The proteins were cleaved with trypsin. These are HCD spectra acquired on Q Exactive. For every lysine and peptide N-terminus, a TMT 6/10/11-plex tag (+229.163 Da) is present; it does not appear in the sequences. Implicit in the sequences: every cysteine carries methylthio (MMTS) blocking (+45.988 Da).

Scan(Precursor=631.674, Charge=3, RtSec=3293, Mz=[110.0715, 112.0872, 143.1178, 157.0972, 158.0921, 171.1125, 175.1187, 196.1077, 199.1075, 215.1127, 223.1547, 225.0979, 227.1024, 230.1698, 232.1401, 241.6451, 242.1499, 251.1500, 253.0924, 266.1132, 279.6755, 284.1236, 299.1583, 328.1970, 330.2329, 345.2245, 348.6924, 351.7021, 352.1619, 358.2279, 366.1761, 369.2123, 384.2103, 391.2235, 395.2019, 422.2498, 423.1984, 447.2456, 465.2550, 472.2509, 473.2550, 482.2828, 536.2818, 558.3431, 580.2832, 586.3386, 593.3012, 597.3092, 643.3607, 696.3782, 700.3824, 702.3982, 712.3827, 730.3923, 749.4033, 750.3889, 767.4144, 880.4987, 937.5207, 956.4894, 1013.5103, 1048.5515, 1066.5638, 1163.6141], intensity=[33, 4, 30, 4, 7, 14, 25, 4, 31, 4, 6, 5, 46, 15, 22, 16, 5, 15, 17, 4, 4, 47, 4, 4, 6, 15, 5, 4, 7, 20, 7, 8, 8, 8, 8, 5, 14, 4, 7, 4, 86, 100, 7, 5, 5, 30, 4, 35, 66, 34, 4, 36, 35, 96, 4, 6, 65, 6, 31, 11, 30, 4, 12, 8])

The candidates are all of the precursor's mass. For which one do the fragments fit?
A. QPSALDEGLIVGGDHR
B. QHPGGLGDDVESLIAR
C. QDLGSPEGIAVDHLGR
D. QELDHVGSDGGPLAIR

Candidate C. The counts of b and y ions that match are 2 for A, 2 for B, 22 for C and 2 for D.

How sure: 0.99
Peaks accounted for:
m/z 482.2828: y4
m/z 730.3923: b5
m/z 473.2550: b2
m/z 643.3607: b4
m/z 767.4144: y7
m/z 284.1236: int PEG
m/z 227.1024: int PE
m/z 702.3982: a5
m/z 712.3827: b5-H2O
m/z 597.3092: y5
m/z 696.3782: y6
m/z 110.0715: imm(H)
m/z 199.1075: int PE-CO
m/z 937.5207: y9
m/z 1013.5103: b8
m/z 586.3386: b3
m/z 143.1178: int LG-CO
m/z 175.1187: y1
m/z 232.1401: y2
m/z 358.2279: b1
m/z 253.0924: int DH
m/z 241.6451: y4++
m/z 345.2245: y3
m/z 251.1500: int HL
m/z 230.1698: intact tag
m/z 423.1984: int AVDH
m/z 171.1125: int LG
m/z 1066.5638: y10
m/z 956.4894: b7
m/z 384.2103: y7++
m/z 1163.6141: y11
m/z 158.0921: y1-NH3
m/z 465.2550: y4-NH3
m/z 366.1761: int DHL
m/z 352.1619: int VDH
m/z 223.1547: int HL-CO
m/z 330.2329: a1
m/z 880.4987: y8
m/z 750.3889: y7-NH3
m/z 580.2832: y5-NH3
m/z 558.3431: a3
m/z 348.6924: y6++
m/z 225.0979: int DH-CO
m/z 242.1499: int GIA
m/z 1048.5515: y10-H2O
m/z 749.4033: y7-H2O
m/z 328.1970: y3-NH3
m/z 266.1132: int PEG-H2O
m/z 299.1583: y5++
m/z 112.0872: imm(R-NH3)
m/z 215.1127: y2-NH3